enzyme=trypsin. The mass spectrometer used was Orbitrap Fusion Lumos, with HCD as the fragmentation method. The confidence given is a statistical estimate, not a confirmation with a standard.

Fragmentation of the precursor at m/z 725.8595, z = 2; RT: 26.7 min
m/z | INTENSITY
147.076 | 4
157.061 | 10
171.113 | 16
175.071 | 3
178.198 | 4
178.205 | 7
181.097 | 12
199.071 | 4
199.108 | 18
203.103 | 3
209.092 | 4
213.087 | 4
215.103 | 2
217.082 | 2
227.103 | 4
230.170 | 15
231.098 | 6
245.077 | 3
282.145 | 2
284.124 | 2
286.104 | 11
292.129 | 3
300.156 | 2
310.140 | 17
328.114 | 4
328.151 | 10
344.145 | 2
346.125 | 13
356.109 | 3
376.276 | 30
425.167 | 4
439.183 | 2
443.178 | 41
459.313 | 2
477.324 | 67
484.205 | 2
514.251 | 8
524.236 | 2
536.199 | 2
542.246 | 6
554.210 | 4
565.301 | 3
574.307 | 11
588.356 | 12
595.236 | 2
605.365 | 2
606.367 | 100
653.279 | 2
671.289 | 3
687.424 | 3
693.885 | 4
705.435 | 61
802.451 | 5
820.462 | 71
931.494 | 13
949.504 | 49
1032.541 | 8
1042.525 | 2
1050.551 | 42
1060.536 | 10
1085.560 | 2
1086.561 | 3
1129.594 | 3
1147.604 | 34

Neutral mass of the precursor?
In daltons, 1449.704, from (m/z − 1.00728) × 2.

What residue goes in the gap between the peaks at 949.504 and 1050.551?
The two peaks differ by 101.047; this matches threonine (T), residue mass 101.048.

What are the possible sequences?
#1 SSEPTEDVETK(+229.16) (0.99)

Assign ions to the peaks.
147.08: a2, 157.06: b2-H2O, 171.11: internal-PT-CO, 175.07: b2, 181.10: internal-PT-H2O, 199.07: internal-SE-H2O, 199.11: internal-PT, 203.10: internal-TE-CO, 209.09: internal-EP-H2O, 213.09: internal-TE-H2O, 215.10: internal-DV, 217.08: internal-SE, 227.10: internal-EP, 230.17: whole tag, 231.10: internal-TE, 245.08: internal-ED, 286.10: b3-H2O, 310.14: internal-EPT-H2O, 328.11: internal-TED-H2O, 328.15: internal-EPT, 344.15: internal-EDV, 346.13: internal-TED, 376.28: y1, 443.18: internal-PTED, 459.31: y2-H2O, 477.32: y2, 484.21: b5-H2O, 542.25: internal-PTEDV, 565.30: y8-H2O^2, 574.31: y8^2, 588.36: y3-H2O, 606.37: y3, 671.29: internal-PTEDVE, 687.42: y4-H2O, 705.44: y4, 802.45: y5-H2O, 820.46: y5, 931.49: y6-H2O, 949.50: y6, 1032.54: y7-H2O, 1050.55: y7, 1129.59: y8-H2O, 1147.60: y8

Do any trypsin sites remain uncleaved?
Count: 0.

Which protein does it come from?
Trans-Golgi network integral membrane protein 1 (Tgoln1, Q62313), residues 230 to 240 (not unique: other genes encoding it, 1).

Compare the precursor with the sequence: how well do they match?
Compared with the calculated m/z (725.8592), the error amounts to +0.5 ppm.

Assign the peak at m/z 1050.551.
The annotation at m/z 1050.551 is y7, which stands for the last 7 residues (TEDVETK), charge 1+.